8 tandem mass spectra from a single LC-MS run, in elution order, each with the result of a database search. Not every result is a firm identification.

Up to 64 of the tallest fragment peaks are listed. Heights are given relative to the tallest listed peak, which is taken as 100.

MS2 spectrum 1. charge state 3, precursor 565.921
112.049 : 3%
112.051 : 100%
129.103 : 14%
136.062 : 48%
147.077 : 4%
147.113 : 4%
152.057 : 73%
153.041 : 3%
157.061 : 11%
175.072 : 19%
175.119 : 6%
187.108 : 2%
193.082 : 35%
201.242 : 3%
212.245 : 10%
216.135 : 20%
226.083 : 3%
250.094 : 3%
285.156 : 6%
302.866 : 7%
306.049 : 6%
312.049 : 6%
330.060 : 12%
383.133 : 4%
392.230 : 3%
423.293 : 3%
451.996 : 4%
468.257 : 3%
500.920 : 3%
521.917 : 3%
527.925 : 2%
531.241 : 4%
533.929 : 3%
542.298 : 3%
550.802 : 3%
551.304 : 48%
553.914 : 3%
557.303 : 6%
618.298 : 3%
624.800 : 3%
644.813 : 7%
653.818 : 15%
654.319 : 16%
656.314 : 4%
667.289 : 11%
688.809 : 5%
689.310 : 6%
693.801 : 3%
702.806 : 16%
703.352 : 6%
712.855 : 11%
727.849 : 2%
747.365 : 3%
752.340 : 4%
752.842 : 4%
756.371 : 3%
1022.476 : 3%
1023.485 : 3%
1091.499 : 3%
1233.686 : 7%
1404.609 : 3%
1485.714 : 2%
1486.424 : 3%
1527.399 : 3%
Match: SKS[Phospho]PPKSPEEEGAVSS
Posterior probability: 85%
Taxon: Homo sapiens | Observed mass: 1694.741 Da
Peak annotations:
112.049 : 3% ?
112.051 : 100% ?
129.103 : 14% ?
136.062 : 48% ?
147.077 : 4% ?
147.113 : 4% ?
152.057 : 73% ?
153.041 : 3% ?
157.061 : 11% ?
175.072 : 19% y2-18
175.119 : 6% ?
187.108 : 2% ?
193.082 : 35% y2
201.242 : 3% ?
212.245 : 10% ?
216.135 : 20% b2
226.083 : 3% ?
250.094 : 3% ?
285.156 : 6% b3-98
302.866 : 7% ?
306.049 : 6% ?
312.049 : 6% ?
330.060 : 12% ?
383.133 : 4% b3
392.230 : 3% ?
423.293 : 3% ?
451.996 : 4% ?
468.257 : 3% ?
500.920 : 3% ?
521.917 : 3% ?
527.925 : 2% ?
531.241 : 4% y6-18
533.929 : 3% ?
542.298 : 3% ?
550.802 : 3% ?
551.304 : 48% ?
553.914 : 3% ?
557.303 : 6% ?
618.298 : 3% b12-98^2
624.800 : 3% ?
644.813 : 7% ?
653.818 : 15% b13-98^2
654.319 : 16% b13-98^2 13C
656.314 : 4% ?
667.289 : 11% b12^2
688.809 : 5% ?
689.310 : 6% ?
693.801 : 3% b13-18^2
702.806 : 16% b13^2
703.352 : 6% b14-98^2
712.855 : 11% ?
727.849 : 2% ?
747.365 : 3% ?
752.340 : 4% b14^2
752.842 : 4% b14^2 13C
756.371 : 3% ?
1022.476 : 3% ?
1023.485 : 3% ?
1091.499 : 3% ?
1233.686 : 7% ?
1404.609 : 3% b13
1485.714 : 2% ?
1486.424 : 3% ?
1527.399 : 3% ?

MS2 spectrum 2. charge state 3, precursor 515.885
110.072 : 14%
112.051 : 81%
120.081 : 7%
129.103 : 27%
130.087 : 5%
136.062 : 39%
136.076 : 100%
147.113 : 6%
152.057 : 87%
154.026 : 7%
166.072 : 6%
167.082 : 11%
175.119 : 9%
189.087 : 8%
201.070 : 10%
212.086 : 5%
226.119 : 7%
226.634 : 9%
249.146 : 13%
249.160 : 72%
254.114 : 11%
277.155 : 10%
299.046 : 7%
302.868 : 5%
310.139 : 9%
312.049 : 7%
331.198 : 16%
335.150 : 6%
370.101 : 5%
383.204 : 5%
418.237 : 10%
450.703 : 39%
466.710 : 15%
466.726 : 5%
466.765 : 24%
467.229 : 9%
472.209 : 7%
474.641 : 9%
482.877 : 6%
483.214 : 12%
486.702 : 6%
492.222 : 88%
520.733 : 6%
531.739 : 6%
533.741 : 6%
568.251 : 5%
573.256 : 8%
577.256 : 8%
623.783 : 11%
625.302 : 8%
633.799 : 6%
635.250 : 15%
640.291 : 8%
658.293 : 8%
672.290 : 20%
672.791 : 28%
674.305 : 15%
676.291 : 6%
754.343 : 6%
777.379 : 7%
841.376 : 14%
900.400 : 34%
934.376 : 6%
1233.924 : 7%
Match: YLSTT[Phospho]PETTHC[Carbamidomethyl]R
Posterior probability: 90%
Alternative assignments: YLS[Phospho]TTPETTHC[Carbamidomethyl]R (5%)
Taxon: Homo sapiens | Observed mass: 1544.633 Da
Peak annotations, taking the likeliest candidate:
110.072 : 14% imm H
112.051 : 81% ?
120.081 : 7% ?
129.103 : 27% ?
130.087 : 5% ?
136.062 : 39% ?
136.076 : 100% imm Y
147.113 : 6% ?
152.057 : 87% ?
154.026 : 7% ?
166.072 : 6% ?
167.082 : 11% ?
175.119 : 9% y1
189.087 : 8% ?
201.070 : 10% ?
212.086 : 5% ?
226.119 : 7% ?
226.634 : 9% ?
249.146 : 13% ?
249.160 : 72% a2
254.114 : 11% ?
277.155 : 10% b2
299.046 : 7% ?
302.868 : 5% ?
310.139 : 9% ?
312.049 : 7% ?
331.198 : 16% ?
335.150 : 6% y2
370.101 : 5% internal STT[Phospho]
383.204 : 5% ?
418.237 : 10% ?
450.703 : 39% y7^2
466.710 : 15% ?
466.726 : 5% ?
466.765 : 24% ?
467.229 : 9% ?
472.209 : 7% y3
474.641 : 9% ?
482.877 : 6% ?
483.214 : 12% ?
486.702 : 6% ?
492.222 : 88% y8-98^2
520.733 : 6% ?
531.739 : 6% ?
533.741 : 6% ?
568.251 : 5% ?
573.256 : 8% y4
577.256 : 8% ?
623.783 : 11% ?
625.302 : 8% ?
633.799 : 6% ?
635.250 : 15% y10^2
640.291 : 8% ?
658.293 : 8% ?
672.290 : 20% ?
672.791 : 28% ?
674.305 : 15% y5
676.291 : 6% ?
754.343 : 6% ?
777.379 : 7% ?
841.376 : 14% ?
900.400 : 34% y7
934.376 : 6% ?
1233.924 : 7% ?

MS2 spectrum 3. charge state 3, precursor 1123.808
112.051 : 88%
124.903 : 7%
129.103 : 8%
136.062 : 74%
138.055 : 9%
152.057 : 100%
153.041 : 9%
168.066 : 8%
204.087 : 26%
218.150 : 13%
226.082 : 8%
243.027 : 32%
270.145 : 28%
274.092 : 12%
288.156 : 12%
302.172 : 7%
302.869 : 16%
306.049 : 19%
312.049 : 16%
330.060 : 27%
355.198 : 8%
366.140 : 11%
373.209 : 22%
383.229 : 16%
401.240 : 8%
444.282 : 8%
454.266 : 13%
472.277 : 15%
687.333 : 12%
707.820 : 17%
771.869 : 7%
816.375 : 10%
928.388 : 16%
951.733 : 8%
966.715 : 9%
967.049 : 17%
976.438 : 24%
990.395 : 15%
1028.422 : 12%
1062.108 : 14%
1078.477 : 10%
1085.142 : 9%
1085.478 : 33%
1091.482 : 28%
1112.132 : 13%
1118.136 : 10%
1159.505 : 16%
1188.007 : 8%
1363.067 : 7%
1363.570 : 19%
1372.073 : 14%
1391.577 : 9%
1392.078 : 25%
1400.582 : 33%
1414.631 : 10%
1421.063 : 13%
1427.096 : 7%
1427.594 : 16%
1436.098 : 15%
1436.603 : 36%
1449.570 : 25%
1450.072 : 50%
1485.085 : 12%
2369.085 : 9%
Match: VSTLAGPS[Phospho]SDDENEEESKPEKEDEPQEDAK
Posterior probability: 45%
Alternative assignments: VSTLAGPSS[Phospho]DDENEEESKPEKEDEPQEDAK (35%); VSTLAGPSSDDENEEES[Phospho]KPEKEDEPQEDAK (10%)
Taxon: Homo sapiens | Observed mass: 3368.402 Da
Peak annotations, taking the likeliest candidate:
112.051 : 88% ?
124.903 : 7% ?
129.103 : 8% y1-18
136.062 : 74% ?
138.055 : 9% ?
152.057 : 100% ?
153.041 : 9% ?
168.066 : 8% ?
204.087 : 26% ?
218.150 : 13% y2
226.082 : 8% ?
243.027 : 32% ?
270.145 : 28% b3-18
274.092 : 12% ?
288.156 : 12% b3
302.172 : 7% internal STL
302.869 : 16% ?
306.049 : 19% ?
312.049 : 16% ?
330.060 : 27% ?
355.198 : 8% internal KPE
366.140 : 11% ?
373.209 : 22% internal STLA
383.229 : 16% b4-18
401.240 : 8% b4
444.282 : 8% a5
454.266 : 13% b5-18
472.277 : 15% b5
687.333 : 12% y6
707.820 : 17% y12^2
771.869 : 7% y13^2
816.375 : 10% y7
928.388 : 16% ?
951.733 : 8% ?
966.715 : 9% ?
967.049 : 17% ?
976.438 : 24% ?
990.395 : 15% ?
1028.422 : 12% ?
1062.108 : 14% ?
1078.477 : 10% ?
1085.142 : 9% ?
1085.478 : 33% ?
1091.482 : 28% ?
1112.132 : 13% ?
1118.136 : 10% precursor-17^3
1159.505 : 16% ?
1188.007 : 8% y20^2
1363.067 : 7% ?
1363.570 : 19% ?
1372.073 : 14% y24-98^2
1391.577 : 9% ?
1392.078 : 25% ?
1400.582 : 33% y25-98^2
1414.631 : 10% y12
1421.063 : 13% y24^2
1427.096 : 7% ?
1427.594 : 16% ?
1436.098 : 15% y26-98^2
1436.603 : 36% y26-98^2 13C
1449.570 : 25% y25^2
1450.072 : 50% y25^2 13C
1485.085 : 12% y26^2
2369.085 : 9% ?

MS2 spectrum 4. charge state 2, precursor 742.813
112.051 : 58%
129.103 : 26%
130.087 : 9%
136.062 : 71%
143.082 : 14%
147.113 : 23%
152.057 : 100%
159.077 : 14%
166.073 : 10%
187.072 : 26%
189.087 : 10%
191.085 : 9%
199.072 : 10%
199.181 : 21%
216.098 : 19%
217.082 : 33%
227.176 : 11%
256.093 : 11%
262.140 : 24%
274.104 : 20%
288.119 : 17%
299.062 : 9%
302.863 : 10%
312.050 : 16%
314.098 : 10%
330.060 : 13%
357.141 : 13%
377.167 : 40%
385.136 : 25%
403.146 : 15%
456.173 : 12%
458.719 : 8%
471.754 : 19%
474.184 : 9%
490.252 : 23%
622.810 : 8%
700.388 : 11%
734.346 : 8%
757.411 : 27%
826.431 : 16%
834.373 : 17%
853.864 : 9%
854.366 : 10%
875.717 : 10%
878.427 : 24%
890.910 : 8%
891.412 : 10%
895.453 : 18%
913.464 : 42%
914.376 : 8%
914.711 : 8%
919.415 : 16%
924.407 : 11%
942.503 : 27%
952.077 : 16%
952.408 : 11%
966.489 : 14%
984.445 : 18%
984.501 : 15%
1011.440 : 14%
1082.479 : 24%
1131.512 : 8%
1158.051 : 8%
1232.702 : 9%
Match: ADSEASS[Phospho]GPLLDDK
Posterior probability: 99%
Taxon: Homo sapiens | Observed mass: 1483.611 Da
Peak annotations:
112.051 : 58% ?
129.103 : 26% y1-18
130.087 : 9% y1-17
136.062 : 71% ?
143.082 : 14% ?
147.113 : 23% y1
152.057 : 100% ?
159.077 : 14% a2
166.073 : 10% ?
187.072 : 26% b2
189.087 : 10% ?
191.085 : 9% ?
199.072 : 10% ?
199.181 : 21% ?
216.098 : 19% ?
217.082 : 33% ?
227.176 : 11% ?
256.093 : 11% b3-18
262.140 : 24% y2
274.104 : 20% b3
288.119 : 17% internal SEA
299.062 : 9% ?
302.863 : 10% ?
312.050 : 16% ?
314.098 : 10% ?
330.060 : 13% ?
357.141 : 13% ?
377.167 : 40% y3
385.136 : 25% b4-18
403.146 : 15% b4
456.173 : 12% b5-18
458.719 : 8% ?
471.754 : 19% ?
474.184 : 9% b5
490.252 : 23% y4
622.810 : 8% ?
700.388 : 11% y6
734.346 : 8% ?
757.411 : 27% y7
826.431 : 16% y8-98
834.373 : 17% ?
853.864 : 9% ?
854.366 : 10% ?
875.717 : 10% ?
878.427 : 24% ?
890.910 : 8% ?
891.412 : 10% ?
895.453 : 18% ?
913.464 : 42% y9-98
914.376 : 8% ?
914.711 : 8% ?
919.415 : 16% ?
924.407 : 11% y8
942.503 : 27% ?
952.077 : 16% ?
952.408 : 11% ?
966.489 : 14% ?
984.445 : 18% ?
984.501 : 15% y10-98
1011.440 : 14% y9
1082.479 : 24% y10
1131.512 : 8% ?
1158.051 : 8% ?
1232.702 : 9% ?

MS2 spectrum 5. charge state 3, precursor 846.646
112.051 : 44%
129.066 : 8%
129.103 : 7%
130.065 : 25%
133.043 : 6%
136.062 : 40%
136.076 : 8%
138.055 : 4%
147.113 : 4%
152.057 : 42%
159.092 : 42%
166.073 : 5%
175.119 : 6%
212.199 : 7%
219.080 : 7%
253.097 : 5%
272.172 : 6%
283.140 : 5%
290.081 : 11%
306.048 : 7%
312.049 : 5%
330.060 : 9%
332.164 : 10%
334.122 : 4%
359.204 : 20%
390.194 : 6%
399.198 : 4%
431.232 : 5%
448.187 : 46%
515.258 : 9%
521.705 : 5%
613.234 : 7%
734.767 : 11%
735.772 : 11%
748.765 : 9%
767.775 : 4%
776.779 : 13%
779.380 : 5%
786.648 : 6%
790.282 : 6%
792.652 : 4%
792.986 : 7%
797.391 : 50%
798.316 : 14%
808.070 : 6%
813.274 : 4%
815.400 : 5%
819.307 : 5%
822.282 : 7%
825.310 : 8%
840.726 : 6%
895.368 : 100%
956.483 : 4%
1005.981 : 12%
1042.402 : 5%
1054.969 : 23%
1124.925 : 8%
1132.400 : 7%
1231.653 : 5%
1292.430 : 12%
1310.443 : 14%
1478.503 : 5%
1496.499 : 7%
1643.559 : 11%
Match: EC[Carbamidomethyl]SEFGHSDTC[Carbamidomethyl]WM[Oxidation]PGQSS[Phospho]PSR
Posterior probability: 65%
Alternative assignments: EC[Carbamidomethyl]SEFGHSDTC[Carbamidomethyl]WM[Oxidation]PGQS[Phospho]SPSR (25%)
Taxon: Homo sapiens | Observed mass: 2536.916 Da
Peak annotations, taking the likeliest candidate:
112.051 : 44% ?
129.066 : 8% ?
129.103 : 7% ?
130.065 : 25% ?
133.043 : 6% imm C(cam)
136.062 : 40% ?
136.076 : 8% ?
138.055 : 4% ?
147.113 : 4% ?
152.057 : 42% ?
159.092 : 42% imm W
166.073 : 5% ?
175.119 : 6% y1
212.199 : 7% ?
219.080 : 7% ?
253.097 : 5% ?
272.172 : 6% ?
283.140 : 5% internal PGQ
290.081 : 11% b2
306.048 : 7% ?
312.049 : 5% ?
330.060 : 9% ?
332.164 : 10% ?
334.122 : 4% internal WM[Oxidation]
359.204 : 20% y3
390.194 : 6% ?
399.198 : 4% y8-98^2
431.232 : 5% ?
448.187 : 46% y8^2
515.258 : 9% y5-98
521.705 : 5% y9^2
613.234 : 7% y5
734.767 : 11% ?
735.772 : 11% ?
748.765 : 9% b12^2
767.775 : 4% ?
776.779 : 13% ?
779.380 : 5% ?
786.648 : 6% ?
790.282 : 6% ?
792.652 : 4% ?
792.986 : 7% ?
797.391 : 50% y8-98
798.316 : 14% y7
808.070 : 6% ?
813.274 : 4% b13-18^2
815.400 : 5% ?
819.307 : 5% ?
822.282 : 7% b13^2
825.310 : 8% precursor-64^3
840.726 : 6% ?
895.368 : 100% y8
956.483 : 4% ?
1005.981 : 12% ?
1042.402 : 5% y9
1054.969 : 23% ?
1124.925 : 8% y19^2
1132.400 : 7% b10-18
1231.653 : 5% ?
1292.430 : 12% b11-18
1310.443 : 14% b11
1478.503 : 5% b12-18
1496.499 : 7% ?
1643.559 : 11% b13

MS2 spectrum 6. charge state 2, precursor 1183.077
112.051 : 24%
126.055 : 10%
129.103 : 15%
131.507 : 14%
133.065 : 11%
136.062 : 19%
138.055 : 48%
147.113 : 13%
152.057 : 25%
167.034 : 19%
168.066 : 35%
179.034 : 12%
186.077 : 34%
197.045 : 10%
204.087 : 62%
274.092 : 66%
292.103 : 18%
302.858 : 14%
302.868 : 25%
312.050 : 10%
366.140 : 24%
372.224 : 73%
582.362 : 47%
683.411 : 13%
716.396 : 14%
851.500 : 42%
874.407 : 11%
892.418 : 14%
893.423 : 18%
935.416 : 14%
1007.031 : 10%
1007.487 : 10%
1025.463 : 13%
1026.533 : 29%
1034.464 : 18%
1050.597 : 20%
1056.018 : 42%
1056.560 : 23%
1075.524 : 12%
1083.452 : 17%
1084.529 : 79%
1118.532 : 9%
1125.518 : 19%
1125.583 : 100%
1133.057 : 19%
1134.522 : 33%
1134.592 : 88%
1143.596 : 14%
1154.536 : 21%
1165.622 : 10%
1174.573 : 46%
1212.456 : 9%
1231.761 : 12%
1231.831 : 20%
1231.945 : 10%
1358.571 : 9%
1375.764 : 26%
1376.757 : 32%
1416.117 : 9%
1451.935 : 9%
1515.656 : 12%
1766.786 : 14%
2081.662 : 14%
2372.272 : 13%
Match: TPGPPSAQSS[Phospho]PIDAQPATPLPQK
Posterior probability: 40%
Alternative assignments: T[Phospho]PGPPSAQSSPIDAQPATPLPQK (30%); TPGPPSAQS[Phospho]SPIDAQPATPLPQK (20%)
Taxon: Homo sapiens | Observed mass: 2364.139 Da
Peak annotations, taking the likeliest candidate:
112.051 : 24% ?
126.055 : 10% ?
129.103 : 15% y1-18
131.507 : 14% ?
133.065 : 11% ?
136.062 : 19% ?
138.055 : 48% ?
147.113 : 13% y1
152.057 : 25% ?
167.034 : 19% ?
168.066 : 35% ?
179.034 : 12% ?
186.077 : 34% ?
197.045 : 10% ?
204.087 : 62% ?
274.092 : 66% ?
292.103 : 18% ?
302.858 : 14% ?
302.868 : 25% ?
312.050 : 10% ?
366.140 : 24% ?
372.224 : 73% y3
582.362 : 47% y5
683.411 : 13% y6
716.396 : 14% ?
851.500 : 42% y8
874.407 : 11% ?
892.418 : 14% b10-98
893.423 : 18% ?
935.416 : 14% ?
1007.031 : 10% ?
1007.487 : 10% ?
1025.463 : 13% ?
1026.533 : 29% ?
1034.464 : 18% ?
1050.597 : 20% y10
1056.018 : 42% ?
1056.560 : 23% ?
1075.524 : 12% y21-17^2
1083.452 : 17% ?
1084.529 : 79% ?
1118.532 : 9% ?
1125.518 : 19% ?
1125.583 : 100% ?
1133.057 : 19% ?
1134.522 : 33% ?
1134.592 : 88% ?
1143.596 : 14% ?
1154.536 : 21% ?
1165.622 : 10% y11
1174.573 : 46% precursor-17^2
1212.456 : 9% ?
1231.761 : 12% ?
1231.831 : 20% ?
1231.945 : 10% ?
1358.571 : 9% ?
1375.764 : 26% y13
1376.757 : 32% y13 13C
1416.117 : 9% ?
1451.935 : 9% ?
1515.656 : 12% ?
1766.786 : 14% ?
2081.662 : 14% ?
2372.272 : 13% ?

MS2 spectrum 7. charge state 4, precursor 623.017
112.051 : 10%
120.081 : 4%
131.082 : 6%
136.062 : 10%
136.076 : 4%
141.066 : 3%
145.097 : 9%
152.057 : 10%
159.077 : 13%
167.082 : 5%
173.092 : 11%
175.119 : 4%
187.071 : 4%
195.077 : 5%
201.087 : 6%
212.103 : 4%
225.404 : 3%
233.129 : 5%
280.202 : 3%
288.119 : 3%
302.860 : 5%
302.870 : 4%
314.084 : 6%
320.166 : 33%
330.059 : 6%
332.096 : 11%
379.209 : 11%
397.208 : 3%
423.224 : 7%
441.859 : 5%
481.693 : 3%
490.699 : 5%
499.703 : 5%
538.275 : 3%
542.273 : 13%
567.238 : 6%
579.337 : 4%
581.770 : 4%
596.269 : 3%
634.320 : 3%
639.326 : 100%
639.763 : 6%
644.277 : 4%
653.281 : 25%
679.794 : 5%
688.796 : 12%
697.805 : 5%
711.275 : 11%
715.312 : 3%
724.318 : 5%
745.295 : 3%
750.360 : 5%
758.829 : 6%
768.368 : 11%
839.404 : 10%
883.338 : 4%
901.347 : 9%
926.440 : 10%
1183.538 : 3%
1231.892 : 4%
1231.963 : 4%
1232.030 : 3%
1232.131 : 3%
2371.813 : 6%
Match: TATC[Carbamidomethyl]HSSSS[Phospho]PPIDAASAEPYGFR
Posterior probability: 75%
Alternative assignments: TATC[Carbamidomethyl]HSSS[Phospho]SPPIDAASAEPYGFR (25%)
Taxon: Homo sapiens | Observed mass: 2488.039 Da
Peak annotations, taking the likeliest candidate:
112.051 : 10% ?
120.081 : 4% imm F
131.082 : 6% internal AS-28
136.062 : 10% ?
136.076 : 4% imm Y
141.066 : 3% internal AS-18
145.097 : 9% a2
152.057 : 10% ?
159.077 : 13% internal AS
167.082 : 5% ?
173.092 : 11% b2
175.119 : 4% y1
187.071 : 4% internal DA
195.077 : 5% ?
201.087 : 6% internal AE
212.103 : 4% ?
225.404 : 3% ?
233.129 : 5% ?
280.202 : 3% ?
288.119 : 3% internal SAE
302.860 : 5% ?
302.870 : 4% ?
314.084 : 6% ?
320.166 : 33% y5^2
330.059 : 6% ?
332.096 : 11% ?
379.209 : 11% y3
397.208 : 3% internal PIDA
423.224 : 7% internal PPID
441.859 : 5% ?
481.693 : 3% ?
490.699 : 5% ?
499.703 : 5% b10-98^2
538.275 : 3% ?
542.273 : 13% y4
567.238 : 6% ?
579.337 : 4% ?
581.770 : 4% ?
596.269 : 3% ?
634.320 : 3% ?
639.326 : 100% y5
639.763 : 6% ?
644.277 : 4% ?
653.281 : 25% ?
679.794 : 5% ?
688.796 : 12% ?
697.805 : 5% b14-98^2
711.275 : 11% b13^2
715.312 : 3% ?
724.318 : 5% ?
745.295 : 3% b7
750.360 : 5% y6-18
758.829 : 6% ?
768.368 : 11% y6
839.404 : 10% y7
883.338 : 4% ?
901.347 : 9% b9-98
926.440 : 10% y8
1183.538 : 3% y11
1231.892 : 4% ?
1231.963 : 4% ?
1232.030 : 3% ?
1232.131 : 3% ?
2371.813 : 6% ?

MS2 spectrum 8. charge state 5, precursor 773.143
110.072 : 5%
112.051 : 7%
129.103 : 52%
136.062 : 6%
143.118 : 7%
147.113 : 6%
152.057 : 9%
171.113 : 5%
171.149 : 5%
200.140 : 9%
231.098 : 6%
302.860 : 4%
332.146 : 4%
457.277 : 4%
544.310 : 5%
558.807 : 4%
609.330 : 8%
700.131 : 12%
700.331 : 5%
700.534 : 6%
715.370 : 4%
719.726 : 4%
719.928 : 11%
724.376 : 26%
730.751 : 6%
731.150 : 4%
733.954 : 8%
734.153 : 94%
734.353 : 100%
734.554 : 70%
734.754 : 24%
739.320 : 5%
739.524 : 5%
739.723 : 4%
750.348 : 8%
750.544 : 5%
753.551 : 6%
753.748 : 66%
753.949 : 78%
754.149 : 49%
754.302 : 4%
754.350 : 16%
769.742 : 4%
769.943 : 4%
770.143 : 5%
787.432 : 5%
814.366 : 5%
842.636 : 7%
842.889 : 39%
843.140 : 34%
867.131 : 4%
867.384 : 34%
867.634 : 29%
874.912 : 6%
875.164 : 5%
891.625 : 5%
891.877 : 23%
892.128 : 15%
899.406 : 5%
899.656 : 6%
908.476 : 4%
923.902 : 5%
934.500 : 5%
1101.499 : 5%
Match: VAKPDLVHQEAVDKEES[Phospho]YES[Phospho]SGEHESLTMESLK
Posterior probability: 10%
Alternative assignments: VAKPDLVHQEAVDKEESYES[Phospho]S[Phospho]GEHESLTMESLK (5%); VAKPDLVHQEAVDKEESYESSGEHES[Phospho]LTMES[Phospho]LK (5%); VAKPDLVHQEAVDKEES[Phospho]YESS[Phospho]GEHESLTMESLK (5%)
Observed mass: 3860.679 Da
Peak annotations, taking the likeliest candidate:
110.072 : 5% imm H
112.051 : 7% ?
129.103 : 52% y1-18
136.062 : 6% ?
143.118 : 7% a2
147.113 : 6% y1
152.057 : 9% ?
171.113 : 5% b2
171.149 : 5% ?
200.140 : 9% ?
231.098 : 6% ?
302.860 : 4% ?
332.146 : 4% ?
457.277 : 4% ?
544.310 : 5% ?
558.807 : 4% ?
609.330 : 8% ?
700.131 : 12% ?
700.331 : 5% ?
700.534 : 6% ?
715.370 : 4% ?
719.726 : 4% ?
719.928 : 11% ?
724.376 : 26% ?
730.751 : 6% ?
731.150 : 4% ?
733.954 : 8% ?
734.153 : 94% ?
734.353 : 100% ?
734.554 : 70% ?
734.754 : 24% ?
739.320 : 5% ?
739.524 : 5% ?
739.723 : 4% ?
750.348 : 8% ?
750.544 : 5% ?
753.551 : 6% precursor-98^5
753.748 : 66% ?
753.949 : 78% ?
754.149 : 49% ?
754.302 : 4% ?
754.350 : 16% ?
769.742 : 4% precursor-17^5
769.943 : 4% precursor-17^5 13C
770.143 : 5% precursor-17^5 13C2
787.432 : 5% ?
814.366 : 5% ?
842.636 : 7% ?
842.889 : 39% ?
843.140 : 34% ?
867.131 : 4% ?
867.384 : 34% ?
867.634 : 29% ?
874.912 : 6% ?
875.164 : 5% ?
891.625 : 5% ?
891.877 : 23% ?
892.128 : 15% ?
899.406 : 5% ?
899.656 : 6% ?
908.476 : 4% y8
923.902 : 5% ?
934.500 : 5% ?
1101.499 : 5% ?

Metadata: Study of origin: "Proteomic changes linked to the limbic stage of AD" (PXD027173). Source species: Homo sapiens. Postmortem brain regions affected in the limbic stage of Alzheimer's disease (Braak III-IV) were compared with control brains by global proteomics, acetylation stoichiometry and phosphoproteomics. The regions are total hippocampus, CA1, entorhinal cortex and perirhinal cortex. Only 7 runs are deposited here, all from Alzheimer's disease tissue, mostly phosphoproteome runs. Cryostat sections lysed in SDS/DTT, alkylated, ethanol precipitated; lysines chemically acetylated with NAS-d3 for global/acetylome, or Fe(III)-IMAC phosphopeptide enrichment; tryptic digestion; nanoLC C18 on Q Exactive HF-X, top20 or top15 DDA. Experimental condition: material: brain tissue, entorhinal cortex; clinical group: Alzheimer's disease (Braak stage III-IV); extract: Fe(III)-IMAC phosphopeptide enrichment. Proteins were proteolysed with trypsin. Fragmentation by HCD.